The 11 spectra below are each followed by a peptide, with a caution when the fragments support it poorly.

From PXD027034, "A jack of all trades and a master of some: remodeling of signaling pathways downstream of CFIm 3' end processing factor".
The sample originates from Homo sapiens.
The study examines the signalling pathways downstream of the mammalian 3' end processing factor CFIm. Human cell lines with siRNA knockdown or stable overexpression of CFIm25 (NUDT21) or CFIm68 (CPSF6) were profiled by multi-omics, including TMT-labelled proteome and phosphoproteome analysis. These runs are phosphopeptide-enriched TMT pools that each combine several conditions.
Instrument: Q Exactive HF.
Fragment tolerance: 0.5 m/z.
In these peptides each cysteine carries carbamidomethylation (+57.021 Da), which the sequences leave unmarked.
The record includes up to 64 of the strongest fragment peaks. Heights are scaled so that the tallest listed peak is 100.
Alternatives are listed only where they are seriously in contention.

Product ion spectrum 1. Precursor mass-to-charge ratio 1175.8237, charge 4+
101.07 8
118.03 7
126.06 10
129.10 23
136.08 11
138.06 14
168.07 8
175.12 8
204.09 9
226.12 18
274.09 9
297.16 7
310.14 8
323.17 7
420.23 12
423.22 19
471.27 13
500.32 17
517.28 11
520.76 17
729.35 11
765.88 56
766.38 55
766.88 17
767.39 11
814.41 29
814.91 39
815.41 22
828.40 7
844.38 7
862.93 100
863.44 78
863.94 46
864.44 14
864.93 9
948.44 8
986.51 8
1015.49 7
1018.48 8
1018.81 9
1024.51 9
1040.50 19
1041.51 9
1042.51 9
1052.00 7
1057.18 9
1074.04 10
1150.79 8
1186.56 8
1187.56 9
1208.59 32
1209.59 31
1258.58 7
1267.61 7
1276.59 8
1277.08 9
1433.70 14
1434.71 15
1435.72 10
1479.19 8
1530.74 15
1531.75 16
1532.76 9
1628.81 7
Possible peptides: no reliable match

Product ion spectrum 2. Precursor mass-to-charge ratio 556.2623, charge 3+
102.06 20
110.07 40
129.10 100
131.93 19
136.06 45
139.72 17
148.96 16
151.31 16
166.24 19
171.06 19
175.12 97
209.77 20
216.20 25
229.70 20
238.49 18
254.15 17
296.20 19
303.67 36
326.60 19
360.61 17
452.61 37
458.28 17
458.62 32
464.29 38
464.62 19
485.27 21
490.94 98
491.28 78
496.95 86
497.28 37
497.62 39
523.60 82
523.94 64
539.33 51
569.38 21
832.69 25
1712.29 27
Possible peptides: no confident match

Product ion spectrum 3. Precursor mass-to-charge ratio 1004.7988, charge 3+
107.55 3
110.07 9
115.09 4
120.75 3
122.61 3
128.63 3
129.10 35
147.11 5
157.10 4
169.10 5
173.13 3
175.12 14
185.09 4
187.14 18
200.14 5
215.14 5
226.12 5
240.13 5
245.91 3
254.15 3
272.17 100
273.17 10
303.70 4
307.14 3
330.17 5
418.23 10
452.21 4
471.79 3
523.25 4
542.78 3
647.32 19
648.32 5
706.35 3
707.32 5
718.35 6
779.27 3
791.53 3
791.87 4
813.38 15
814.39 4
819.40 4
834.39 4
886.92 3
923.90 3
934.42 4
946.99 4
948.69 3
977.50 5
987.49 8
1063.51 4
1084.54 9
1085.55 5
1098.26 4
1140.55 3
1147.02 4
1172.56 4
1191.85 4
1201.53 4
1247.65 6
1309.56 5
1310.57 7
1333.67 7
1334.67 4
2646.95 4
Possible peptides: none found

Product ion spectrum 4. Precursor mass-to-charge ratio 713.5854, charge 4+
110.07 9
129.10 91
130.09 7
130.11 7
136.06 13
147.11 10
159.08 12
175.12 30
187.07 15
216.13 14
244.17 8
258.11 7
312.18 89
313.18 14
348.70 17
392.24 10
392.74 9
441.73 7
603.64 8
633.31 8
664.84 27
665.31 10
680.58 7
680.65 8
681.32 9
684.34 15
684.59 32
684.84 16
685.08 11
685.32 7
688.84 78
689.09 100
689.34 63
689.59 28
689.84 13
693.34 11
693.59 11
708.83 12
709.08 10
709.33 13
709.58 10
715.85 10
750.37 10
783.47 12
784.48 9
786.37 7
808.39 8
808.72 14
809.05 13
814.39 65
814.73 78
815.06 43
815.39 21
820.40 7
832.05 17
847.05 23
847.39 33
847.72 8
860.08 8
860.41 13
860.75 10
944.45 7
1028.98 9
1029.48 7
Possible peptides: unidentified

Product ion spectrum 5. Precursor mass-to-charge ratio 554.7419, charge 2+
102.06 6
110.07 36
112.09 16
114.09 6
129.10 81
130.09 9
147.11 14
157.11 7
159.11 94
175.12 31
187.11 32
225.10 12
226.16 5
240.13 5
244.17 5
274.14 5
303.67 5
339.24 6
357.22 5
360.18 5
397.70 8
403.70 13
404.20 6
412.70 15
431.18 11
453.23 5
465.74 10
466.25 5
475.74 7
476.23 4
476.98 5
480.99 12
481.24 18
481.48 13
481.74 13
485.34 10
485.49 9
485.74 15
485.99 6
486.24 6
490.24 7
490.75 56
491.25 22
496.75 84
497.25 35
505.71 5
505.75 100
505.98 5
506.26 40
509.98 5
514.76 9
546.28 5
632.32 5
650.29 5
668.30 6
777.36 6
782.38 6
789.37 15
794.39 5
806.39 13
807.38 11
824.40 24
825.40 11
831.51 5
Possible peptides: unknown

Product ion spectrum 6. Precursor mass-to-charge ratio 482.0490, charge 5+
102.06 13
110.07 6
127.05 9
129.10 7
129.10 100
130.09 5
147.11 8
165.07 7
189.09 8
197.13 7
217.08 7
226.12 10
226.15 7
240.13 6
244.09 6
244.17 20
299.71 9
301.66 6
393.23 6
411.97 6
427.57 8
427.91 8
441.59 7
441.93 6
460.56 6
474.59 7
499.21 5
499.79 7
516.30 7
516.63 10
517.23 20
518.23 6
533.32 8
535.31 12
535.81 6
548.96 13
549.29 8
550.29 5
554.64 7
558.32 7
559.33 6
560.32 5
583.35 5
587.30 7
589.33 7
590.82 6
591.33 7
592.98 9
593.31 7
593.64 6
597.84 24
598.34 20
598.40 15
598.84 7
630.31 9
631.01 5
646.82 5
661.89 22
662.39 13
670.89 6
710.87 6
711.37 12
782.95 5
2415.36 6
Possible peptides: not identified

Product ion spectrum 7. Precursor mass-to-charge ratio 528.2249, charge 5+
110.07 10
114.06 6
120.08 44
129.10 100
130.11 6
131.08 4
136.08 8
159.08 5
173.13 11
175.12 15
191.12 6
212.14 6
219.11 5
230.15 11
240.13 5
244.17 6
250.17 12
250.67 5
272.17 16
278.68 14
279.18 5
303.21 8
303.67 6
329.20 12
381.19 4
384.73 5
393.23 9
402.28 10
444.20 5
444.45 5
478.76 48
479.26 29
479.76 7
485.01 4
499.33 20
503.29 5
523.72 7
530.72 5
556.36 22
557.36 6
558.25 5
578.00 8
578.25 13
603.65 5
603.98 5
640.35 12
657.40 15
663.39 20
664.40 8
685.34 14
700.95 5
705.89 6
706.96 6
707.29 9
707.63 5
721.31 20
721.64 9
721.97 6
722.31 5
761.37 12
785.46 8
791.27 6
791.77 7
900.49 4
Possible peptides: none found

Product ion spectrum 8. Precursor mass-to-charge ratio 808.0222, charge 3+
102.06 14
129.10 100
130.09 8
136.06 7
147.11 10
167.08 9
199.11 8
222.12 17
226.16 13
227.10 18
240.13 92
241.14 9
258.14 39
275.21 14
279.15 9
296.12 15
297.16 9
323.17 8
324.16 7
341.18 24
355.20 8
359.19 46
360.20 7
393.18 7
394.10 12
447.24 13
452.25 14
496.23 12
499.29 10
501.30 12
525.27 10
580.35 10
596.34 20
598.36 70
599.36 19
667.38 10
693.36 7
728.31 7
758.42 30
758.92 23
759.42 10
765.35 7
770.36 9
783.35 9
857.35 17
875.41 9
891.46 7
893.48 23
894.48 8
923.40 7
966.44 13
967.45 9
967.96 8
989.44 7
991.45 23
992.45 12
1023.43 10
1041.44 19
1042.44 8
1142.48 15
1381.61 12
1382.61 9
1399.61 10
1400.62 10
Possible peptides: not identified

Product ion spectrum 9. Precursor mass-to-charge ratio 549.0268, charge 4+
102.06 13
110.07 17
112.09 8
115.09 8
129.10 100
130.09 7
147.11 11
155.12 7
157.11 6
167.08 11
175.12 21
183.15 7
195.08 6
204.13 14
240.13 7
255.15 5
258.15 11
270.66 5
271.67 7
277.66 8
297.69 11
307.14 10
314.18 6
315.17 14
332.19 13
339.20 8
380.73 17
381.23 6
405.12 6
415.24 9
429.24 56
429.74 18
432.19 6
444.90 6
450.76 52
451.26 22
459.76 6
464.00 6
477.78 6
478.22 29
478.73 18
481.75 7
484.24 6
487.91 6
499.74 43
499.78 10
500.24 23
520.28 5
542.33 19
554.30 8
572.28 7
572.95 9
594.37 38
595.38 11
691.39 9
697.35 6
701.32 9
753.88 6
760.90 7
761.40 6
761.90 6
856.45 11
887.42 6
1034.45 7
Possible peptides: unidentified

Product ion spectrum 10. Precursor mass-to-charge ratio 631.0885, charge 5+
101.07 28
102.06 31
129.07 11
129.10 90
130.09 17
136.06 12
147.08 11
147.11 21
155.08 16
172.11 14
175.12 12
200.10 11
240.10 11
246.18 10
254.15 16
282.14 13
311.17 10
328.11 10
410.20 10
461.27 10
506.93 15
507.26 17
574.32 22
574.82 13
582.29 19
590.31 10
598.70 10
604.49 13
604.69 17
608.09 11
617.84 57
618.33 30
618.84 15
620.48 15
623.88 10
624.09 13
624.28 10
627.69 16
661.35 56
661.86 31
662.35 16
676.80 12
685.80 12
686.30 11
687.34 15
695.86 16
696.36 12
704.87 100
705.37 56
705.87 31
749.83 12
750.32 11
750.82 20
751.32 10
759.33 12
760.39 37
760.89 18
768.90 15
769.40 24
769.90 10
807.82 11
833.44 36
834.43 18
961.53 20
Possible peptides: no confident match

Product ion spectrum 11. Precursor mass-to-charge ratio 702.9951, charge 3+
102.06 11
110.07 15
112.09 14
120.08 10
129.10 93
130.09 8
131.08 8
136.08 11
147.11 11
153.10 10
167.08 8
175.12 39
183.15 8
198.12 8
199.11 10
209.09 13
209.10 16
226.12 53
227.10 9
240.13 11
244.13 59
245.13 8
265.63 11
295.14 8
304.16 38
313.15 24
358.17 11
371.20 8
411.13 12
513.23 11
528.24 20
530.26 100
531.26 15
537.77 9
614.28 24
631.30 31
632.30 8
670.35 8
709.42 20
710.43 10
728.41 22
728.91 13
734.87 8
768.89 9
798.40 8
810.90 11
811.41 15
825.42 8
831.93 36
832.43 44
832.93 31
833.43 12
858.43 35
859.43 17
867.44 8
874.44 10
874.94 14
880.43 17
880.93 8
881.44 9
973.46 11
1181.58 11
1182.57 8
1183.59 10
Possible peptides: unassigned